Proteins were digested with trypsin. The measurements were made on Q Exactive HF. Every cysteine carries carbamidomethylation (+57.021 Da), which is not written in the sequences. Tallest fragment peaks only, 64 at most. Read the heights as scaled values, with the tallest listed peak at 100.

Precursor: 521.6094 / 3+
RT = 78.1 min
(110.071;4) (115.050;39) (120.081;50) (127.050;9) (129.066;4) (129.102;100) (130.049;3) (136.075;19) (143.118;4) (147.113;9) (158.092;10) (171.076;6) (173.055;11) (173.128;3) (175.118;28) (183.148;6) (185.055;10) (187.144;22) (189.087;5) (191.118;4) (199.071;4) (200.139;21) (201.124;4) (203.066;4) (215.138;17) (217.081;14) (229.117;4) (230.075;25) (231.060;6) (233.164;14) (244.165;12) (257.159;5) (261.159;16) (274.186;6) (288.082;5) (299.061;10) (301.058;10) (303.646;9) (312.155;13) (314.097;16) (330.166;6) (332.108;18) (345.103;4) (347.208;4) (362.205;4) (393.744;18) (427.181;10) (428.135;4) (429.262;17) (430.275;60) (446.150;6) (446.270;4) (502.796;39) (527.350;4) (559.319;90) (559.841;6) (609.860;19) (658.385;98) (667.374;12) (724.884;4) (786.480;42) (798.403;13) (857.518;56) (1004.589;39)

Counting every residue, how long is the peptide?
The peptide is 15 residues long.

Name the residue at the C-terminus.
Residue: arginine (R).

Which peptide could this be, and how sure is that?
GGDDTLFAKVEGVVR
Probability: 0.99

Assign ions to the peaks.
658.385: y6
559.319: y5
430.275: y4
857.518: y8
120.081: imm(F)
786.480: y7
502.796: y9^2
1004.589: y9
115.050: b2
175.118: y1
230.075: b3
187.144: int. TL-CO
200.139: int. AK
609.860: y11^2
332.108: int. DDT
393.744: y7^2
215.138: int. TL
429.262: y8^2
314.097: int. DDT-H2O
261.159: int. LF
233.164: int. LF-CO
217.081: int. DT
312.155: int. DTL-H2O
667.374: y12^2
173.055: int. GD
158.092: y1-NH3
274.186: y2
231.060: int. DD
330.166: int. DTL
446.150: b5
189.087: int. DT-CO
288.082: int. GDD
257.159: y2-NH3
428.135: b5-H2O
203.066: int. DD-CO
362.205: int. TLF
201.124: int. VE-CO
229.117: int. VE
199.071: int. DT-H2O
347.208: int. FAK
345.103: b4
724.884: y13^2

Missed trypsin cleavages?
Yes; the enzyme missed 1, after K9.

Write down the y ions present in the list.
y1, y2, y4, y5, y6, y7, y8, y9, y11, y12 and y13.

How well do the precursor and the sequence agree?
Theory gives m/z 521.6106; the error is then -2.3 ppm.

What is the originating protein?
Large ribosomal subunit protein bL27 (rpmA, Q8DUQ4), residues 65 to 79.